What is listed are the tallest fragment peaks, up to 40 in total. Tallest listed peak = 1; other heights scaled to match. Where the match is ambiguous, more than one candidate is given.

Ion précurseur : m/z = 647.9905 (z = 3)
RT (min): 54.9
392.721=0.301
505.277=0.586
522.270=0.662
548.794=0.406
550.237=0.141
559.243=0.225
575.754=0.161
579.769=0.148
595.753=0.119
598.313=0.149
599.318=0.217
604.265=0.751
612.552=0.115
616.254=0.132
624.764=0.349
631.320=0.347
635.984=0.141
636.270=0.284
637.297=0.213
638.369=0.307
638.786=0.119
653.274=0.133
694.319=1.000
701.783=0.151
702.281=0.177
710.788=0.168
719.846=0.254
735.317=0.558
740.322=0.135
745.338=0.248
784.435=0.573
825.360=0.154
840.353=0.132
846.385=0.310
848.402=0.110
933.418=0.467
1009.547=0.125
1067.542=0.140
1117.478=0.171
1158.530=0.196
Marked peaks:
- 505.277: y10++
- 784.435: y8
- 933.418: b8
- 548.794: y11++
- 846.385: b7
- 392.721: y8++
- 745.338: b6
- 599.318: y12++
- 1158.530: b10
- 1009.547: y10
Possible peptides:
* PQMPQYTSPQPGSALSPR 60%
Precursor neutral mass: 1940.950 Da

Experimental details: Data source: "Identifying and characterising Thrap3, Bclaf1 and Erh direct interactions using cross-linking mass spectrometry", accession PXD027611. Origin (species): Mus musculus. Experimental condition: strain: mouse embryonic stem cells; material: nuclear extract; treatment: DSSO cross-linking; extract: anti-ARID1A immunoprecipitation, high-pH reversed-phase fractionated. Digestion enzyme: trypsin. How were the spectra acquired? On Orbitrap Fusion Lumos, using CID.